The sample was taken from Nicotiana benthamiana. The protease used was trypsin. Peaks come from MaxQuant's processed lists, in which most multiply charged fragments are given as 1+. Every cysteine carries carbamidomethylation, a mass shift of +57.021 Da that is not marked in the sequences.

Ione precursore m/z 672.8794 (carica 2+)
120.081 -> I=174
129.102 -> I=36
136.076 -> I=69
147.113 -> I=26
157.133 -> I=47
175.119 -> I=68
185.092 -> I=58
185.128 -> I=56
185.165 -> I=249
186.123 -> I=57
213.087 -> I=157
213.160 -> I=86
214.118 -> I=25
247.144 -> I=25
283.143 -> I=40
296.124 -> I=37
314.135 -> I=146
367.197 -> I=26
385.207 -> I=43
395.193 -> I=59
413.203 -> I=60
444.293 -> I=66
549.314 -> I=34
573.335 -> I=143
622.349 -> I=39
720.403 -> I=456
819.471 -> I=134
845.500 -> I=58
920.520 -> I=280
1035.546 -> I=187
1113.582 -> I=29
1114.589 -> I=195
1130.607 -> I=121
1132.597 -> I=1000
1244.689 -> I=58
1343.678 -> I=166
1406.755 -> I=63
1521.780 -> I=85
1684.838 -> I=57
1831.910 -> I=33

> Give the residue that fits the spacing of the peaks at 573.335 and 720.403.
Delta = 147.068; match: phenylalanine (F) (residue mass 147.068).

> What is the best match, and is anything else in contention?
VLPDTVFEAVVR [0.99]

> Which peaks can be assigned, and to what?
{"y1": 175.119, "y4": 444.293, "y5": 573.335, "y6": 720.403, "y7": 819.471, "y8": 920.520, "y9": 1035.546, "y10": 1132.597, "b2": 213.160, "y10-H2O": 1114.589, "a2": 185.165, "int. PD-CO": 185.092, "int. PD": 213.087, "int. VF": 247.144, "int. PDT-H2O": 296.124, "int. PDT": 314.135, "int. PDTV": 413.203, "imm(F)": 120.081}

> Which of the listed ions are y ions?
y1, y4, y5, y6, y7, y8, y9 and y10.